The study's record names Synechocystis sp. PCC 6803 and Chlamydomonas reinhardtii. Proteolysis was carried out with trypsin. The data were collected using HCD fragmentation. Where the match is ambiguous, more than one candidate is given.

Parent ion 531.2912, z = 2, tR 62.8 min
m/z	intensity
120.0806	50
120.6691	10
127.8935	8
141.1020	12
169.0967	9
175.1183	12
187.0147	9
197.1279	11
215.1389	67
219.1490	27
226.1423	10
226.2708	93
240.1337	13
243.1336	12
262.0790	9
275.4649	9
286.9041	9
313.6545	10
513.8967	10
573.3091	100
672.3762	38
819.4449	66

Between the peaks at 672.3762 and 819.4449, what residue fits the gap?
Subtraction gives 147.0687, which matches the residue mass of phenylalanine (F) (147.0684).

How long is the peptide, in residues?
The peptide is 9 residues long.

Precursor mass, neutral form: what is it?
Result 1060.568 Da; calc: (m/z − 1.00728) × 2.

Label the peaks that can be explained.
y1 +R (175.1183), y5 (573.3091), y6 +V (672.3762), y7 +F (819.4449), b2 +EI (243.1336), a2 (215.1389), immonium F (120.0806)

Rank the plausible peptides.
EIFVGNLNR - high

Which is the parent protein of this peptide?
RRM domain-containing protein (CHLRE_07g352650v5, A0A2K3DLE6, Chlamydomonas reinhardtii), residues 249 to 257.